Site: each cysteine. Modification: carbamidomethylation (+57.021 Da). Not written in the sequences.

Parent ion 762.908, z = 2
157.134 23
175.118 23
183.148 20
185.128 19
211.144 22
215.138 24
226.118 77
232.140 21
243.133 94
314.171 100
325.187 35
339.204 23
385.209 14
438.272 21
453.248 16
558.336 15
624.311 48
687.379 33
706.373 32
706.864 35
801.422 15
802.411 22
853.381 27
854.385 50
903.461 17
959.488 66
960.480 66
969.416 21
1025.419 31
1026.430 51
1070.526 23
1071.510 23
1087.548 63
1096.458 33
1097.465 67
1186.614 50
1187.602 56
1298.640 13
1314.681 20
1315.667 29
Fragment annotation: {"y9": 959.488, "y10": 1087.548, "y11": 1186.614, "internal-PQV": 325.187, "y6": 687.379, "y13(2+)": 706.373, "y10-NH3": 1070.526, "y1": 175.118, "b3": 339.204, "b2": 211.144, "b4": 438.272, "y2": 232.140, "y12": 1314.681, "a2": 183.148, "internal-PQVQ": 453.248, "y7": 801.422, "y5": 558.336}
Top hit: LPQVQGTNEVQVGR, high
Modifications: none; Theoretical neutral mass: 1523.8056 Da

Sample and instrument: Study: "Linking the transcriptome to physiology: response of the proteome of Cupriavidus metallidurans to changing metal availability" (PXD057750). Species: Cupriavidus metallidurans CH34. Experimental condition: medium: Tris-buffered mineral salt medium with sodium gluconate. Proteins were digested with trypsin. Acquisition: HCD on Orbitrap Exploris 480.